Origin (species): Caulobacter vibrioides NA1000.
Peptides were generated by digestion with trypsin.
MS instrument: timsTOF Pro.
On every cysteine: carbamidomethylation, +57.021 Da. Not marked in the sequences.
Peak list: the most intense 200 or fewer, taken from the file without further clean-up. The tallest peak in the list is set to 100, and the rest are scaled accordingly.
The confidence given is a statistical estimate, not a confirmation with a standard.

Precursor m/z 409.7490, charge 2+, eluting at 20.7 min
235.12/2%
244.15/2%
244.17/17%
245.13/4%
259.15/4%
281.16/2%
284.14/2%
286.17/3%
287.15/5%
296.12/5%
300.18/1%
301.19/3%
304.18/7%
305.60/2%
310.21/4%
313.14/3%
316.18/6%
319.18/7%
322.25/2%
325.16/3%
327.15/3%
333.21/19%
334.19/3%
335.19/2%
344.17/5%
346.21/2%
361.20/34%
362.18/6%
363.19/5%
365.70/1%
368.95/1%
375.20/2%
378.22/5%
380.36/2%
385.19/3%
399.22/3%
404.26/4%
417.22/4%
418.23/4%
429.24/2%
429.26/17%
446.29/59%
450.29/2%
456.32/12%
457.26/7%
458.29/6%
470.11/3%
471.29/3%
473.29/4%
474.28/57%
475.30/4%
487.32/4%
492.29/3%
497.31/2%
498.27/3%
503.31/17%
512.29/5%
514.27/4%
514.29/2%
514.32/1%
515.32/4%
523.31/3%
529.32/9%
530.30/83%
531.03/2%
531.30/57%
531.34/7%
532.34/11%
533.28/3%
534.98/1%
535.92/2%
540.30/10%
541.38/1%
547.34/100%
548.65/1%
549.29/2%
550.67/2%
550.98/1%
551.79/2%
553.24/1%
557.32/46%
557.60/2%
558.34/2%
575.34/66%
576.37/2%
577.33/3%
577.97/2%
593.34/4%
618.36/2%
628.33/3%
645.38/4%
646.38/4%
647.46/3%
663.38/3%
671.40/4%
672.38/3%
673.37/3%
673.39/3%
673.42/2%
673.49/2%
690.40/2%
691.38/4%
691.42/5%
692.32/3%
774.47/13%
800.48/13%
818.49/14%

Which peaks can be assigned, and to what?
m/z 244.17: y2+
m/z 458.29: y4+
m/z 515.32: y5+
m/z 304.18: b2+
m/z 361.20: b3+
m/z 474.28: b4+
m/z 575.34: b5+
m/z 672.38: b6+
m/z 497.31: y5-H2O+
m/z 286.17: b2-H2O+
m/z 287.15: b2-NH3+
m/z 344.17: b3-NH3+
m/z 457.26: b4-NH3+
m/z 557.32: b5-H2O+
m/z 333.21: a3+
m/z 446.29: a4+
m/z 547.34: a5+
m/z 818.49: p+

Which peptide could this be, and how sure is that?
1) RFGLTPK	near certain, 98%

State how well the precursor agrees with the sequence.
From the calculated m/z, 409.7478, an error of +3.0 ppm follows.

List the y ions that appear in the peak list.
y2, y4 and y5.

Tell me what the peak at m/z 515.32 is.
m/z 515.32 is due to y5+, that is, the last 5 residues (GLTPK), charge 1+.

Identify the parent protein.
NADP-dependent malic enzyme (CCNA_02704, A0A0H3CCV7), residues 620 to 626.